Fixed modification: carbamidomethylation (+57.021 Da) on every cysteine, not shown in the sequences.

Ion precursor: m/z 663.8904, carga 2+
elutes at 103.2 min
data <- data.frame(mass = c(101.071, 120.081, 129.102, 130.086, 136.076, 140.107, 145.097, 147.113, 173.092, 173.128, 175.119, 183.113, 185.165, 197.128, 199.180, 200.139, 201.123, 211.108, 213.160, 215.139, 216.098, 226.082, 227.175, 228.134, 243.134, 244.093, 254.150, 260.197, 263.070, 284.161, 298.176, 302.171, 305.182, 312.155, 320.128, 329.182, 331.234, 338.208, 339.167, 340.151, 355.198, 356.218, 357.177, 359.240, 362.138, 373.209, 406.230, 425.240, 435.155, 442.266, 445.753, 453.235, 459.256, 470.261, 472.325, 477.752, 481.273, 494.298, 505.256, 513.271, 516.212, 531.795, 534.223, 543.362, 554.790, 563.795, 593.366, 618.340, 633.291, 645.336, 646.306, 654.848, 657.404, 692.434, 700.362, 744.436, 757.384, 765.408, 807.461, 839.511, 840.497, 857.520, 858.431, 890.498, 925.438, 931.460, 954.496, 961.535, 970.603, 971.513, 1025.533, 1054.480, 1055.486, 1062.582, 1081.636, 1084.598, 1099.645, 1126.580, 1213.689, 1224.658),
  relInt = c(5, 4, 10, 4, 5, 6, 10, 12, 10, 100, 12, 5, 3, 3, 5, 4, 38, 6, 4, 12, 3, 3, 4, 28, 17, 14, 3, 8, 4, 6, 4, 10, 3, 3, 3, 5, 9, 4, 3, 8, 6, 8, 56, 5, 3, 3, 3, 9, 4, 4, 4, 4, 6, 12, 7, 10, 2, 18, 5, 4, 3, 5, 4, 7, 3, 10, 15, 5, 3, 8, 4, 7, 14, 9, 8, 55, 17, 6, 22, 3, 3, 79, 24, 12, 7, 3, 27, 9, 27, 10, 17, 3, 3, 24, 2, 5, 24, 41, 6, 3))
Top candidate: INEILSNALK(+56.03)R (0.90)
Modified residues: propionylation on K10; Mass error: -0.3 ppm; Share of listed intensity explained: 35%; Protein match: Heterogeneous nuclear ribonucleoprotein M (HNRNPM, P52272); Position in protein: 372-382; Species: Homo sapiens; Observed mass: 1325.766 Da
Fragment annotation: 175.12 y1 | 359.24 y2 | 472.33 y3 | 543.36 y4 | 657.40 y5 | 744.44 y6 | 857.52 y7 | 970.60 y8 | 1099.65 y9 | 1213.69 y10 | 228.13 b2 | 357.18 b3 | 470.26 b4 | 839.51 y7-18 | 840.50 y7-17 | 1081.64 y9-18 | 211.11 b2-17 | 339.17 b3-18 | 340.15 b3-17 | 453.24 b4-17 | 200.14 a2 | 329.18 a3 | 442.27 a4 | 338.21 int. EIL-18 | 356.22 int. EIL

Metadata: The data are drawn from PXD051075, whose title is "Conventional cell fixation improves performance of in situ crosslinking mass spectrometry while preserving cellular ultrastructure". Species listed for the study: Escherichia coli and Homo sapiens. Conditions of this sample: strain: A549; material: cells; treatment: 4% formaldehyde fixation; dose: 1 mM labeling reagent; time: 30 min labeling; medium: Ham's F-12K with 10% FBS. Proteins were cut into peptides with trypsin. Instrument = Orbitrap Eclipse; fragmentation = HCD.